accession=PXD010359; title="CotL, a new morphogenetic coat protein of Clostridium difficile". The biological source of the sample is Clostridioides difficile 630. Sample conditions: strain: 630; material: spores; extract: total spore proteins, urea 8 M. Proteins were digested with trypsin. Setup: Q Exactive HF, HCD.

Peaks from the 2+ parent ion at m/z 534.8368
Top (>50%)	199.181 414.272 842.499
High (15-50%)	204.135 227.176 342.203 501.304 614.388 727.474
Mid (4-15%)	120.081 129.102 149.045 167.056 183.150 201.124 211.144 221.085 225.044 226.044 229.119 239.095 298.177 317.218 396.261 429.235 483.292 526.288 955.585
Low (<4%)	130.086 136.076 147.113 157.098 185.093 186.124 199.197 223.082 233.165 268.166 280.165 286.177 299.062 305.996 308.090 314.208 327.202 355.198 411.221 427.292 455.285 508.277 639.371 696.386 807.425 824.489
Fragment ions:
- y1-H2O+, 129.102
- y1-NH3+, 130.086
- y1+, 147.113
- internal SP-CO, 157.098
- internal PI-CO, 183.150
- internal SP, 185.093
- y2-H2O+, 186.124
- a2+, 199.181
- internal IS, 201.124
- y2+, 204.135
- internal PI, 211.144
- b2+, 227.176
- internal ID, 229.119
- internal PIG, 268.166
- internal ISP-H2O, 280.165
- internal ISP, 298.177
- a3+, 314.208
- y3+, 317.218
- b3+, 342.203
- internal SPIG, 355.198
- y4-H2O+, 396.261
- y4+, 414.272
- a4+, 427.292
- internal DLIS, 429.235
- b4+, 455.285
- y5-H2O+, 483.292
- y5+, 501.304
- y6+, 614.388
- y7+, 727.474
- y8-H2O+, 824.489
- y8+, 842.499
- y9+, 955.585
Leading candidate: IIDLISPIGK
Confidence in the match: 0.99
Bonds covered: 9 of 9; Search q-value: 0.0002; Protein match: Transcription termination factor Rho (rho, Q180Y6); Location: 271-280; Species: Clostridioides difficile; Order not fixed by the main ion series: none